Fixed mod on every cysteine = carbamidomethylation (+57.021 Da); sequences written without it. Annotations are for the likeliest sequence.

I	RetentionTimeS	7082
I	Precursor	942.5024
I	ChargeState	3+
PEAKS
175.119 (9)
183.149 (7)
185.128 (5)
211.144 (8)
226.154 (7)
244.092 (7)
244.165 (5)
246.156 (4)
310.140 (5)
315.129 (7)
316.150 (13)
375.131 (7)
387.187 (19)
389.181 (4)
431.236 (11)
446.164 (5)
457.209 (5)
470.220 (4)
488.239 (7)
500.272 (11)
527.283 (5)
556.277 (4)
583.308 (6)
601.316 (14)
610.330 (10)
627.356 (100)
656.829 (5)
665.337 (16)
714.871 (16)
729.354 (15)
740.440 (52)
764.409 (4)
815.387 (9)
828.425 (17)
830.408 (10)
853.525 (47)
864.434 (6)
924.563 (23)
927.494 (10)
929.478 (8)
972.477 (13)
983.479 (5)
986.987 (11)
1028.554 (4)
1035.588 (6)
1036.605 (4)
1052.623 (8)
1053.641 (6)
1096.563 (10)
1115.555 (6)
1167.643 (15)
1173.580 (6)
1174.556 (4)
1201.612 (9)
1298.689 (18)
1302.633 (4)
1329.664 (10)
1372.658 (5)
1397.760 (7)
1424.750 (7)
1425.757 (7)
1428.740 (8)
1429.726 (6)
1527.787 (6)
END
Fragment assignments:
mz,ion
175.119,y1
183.149,internal LP-CO
185.128,internal IA
211.144,internal LP
226.154,internal PK
244.092,internal DQ
246.156,y2
315.129,internal DQA
316.150,b3
375.131,internal MDQ
387.187,b4
389.181,internal PYQ
431.236,y4
500.272,b5
583.308,b6-H2O
601.316,b6
610.330,y6-NH3
627.356,y6
656.829,b12-NH3++
665.337,b12++
714.871,b13++
729.354,internal PKDPYQ
740.440,y7
764.409,b14++
853.525,y8
924.563,y9
986.987,b18++
1035.588,y10-NH3
1052.623,y10
1167.643,y11
1201.612,b11
1298.689,y12
1329.664,b12
1397.760,y13
1428.740,b13
1527.787,b14
Leading candidate: SDIALTPKDPYQVVMDQAILPVGQAR (secure)
Formula: C125H205N33O39S; Precursor error: +2.1 ppm; Intensity explained: 74%; Bond coverage: 17 of 25; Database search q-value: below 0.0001; Taxon: Ruegeria pomeroyi; Measured neutral mass: 2824.485 Da

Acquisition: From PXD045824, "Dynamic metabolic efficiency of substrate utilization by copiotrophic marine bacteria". Species in the dataset: Alteromonas macleodii and Ruegeria pomeroyi DSS-3. Recorded for this sample: strain: DSS-3; material: cells; medium: acetate. Proteins were proteolysed with trypsin. Spectra from Orbitrap Fusion.